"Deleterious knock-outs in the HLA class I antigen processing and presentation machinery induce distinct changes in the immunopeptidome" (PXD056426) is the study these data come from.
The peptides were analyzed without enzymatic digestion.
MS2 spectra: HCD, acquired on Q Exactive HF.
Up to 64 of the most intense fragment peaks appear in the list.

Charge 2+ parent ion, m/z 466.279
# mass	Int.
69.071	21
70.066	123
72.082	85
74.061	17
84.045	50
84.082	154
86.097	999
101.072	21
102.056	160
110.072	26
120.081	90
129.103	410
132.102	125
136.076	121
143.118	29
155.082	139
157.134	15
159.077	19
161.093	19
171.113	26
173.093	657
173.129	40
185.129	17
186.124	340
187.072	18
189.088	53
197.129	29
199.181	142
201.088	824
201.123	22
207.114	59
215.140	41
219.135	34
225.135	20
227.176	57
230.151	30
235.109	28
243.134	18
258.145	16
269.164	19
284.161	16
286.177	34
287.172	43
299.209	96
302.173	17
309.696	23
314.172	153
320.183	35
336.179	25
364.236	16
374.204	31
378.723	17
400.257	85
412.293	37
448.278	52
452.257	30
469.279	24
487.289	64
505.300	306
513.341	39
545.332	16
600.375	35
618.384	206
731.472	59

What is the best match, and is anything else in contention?
AEILGKTSL (prob. 0.99)

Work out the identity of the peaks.
132.102: y1, 219.135: y2, 320.183: y3, 448.278: y4, 505.300: y5, 618.384: y6, 309.696: y6++, 731.472: y7, 201.088: b2, 314.172: b3, 201.123: y2-H2O, 302.173: y3-H2O, 487.289: y5-H2O, 600.375: y6-H2O, 173.093: a2, 286.177: a3, 143.118: int(LG-CO), 161.093: int(TS-CO), 171.113: int(LG), 186.124: int(GK), 189.088: int(TS), 199.181: int(IL-CO), 215.140: int(EI-CO), 227.176: int(IL), 230.151: int(KT), 243.134: int(EI), 269.164: int(GKT-H2O), 287.172: int(GKT), 299.209: int(LGK), 374.204: int(GKTS), 400.257: int(LGKT), 412.293: int(ILGK), 74.061: imm(T), 84.045: imm(E-H2O), 84.082: imm(K-NH3), 86.097: imm(L/I), 102.056: imm(E)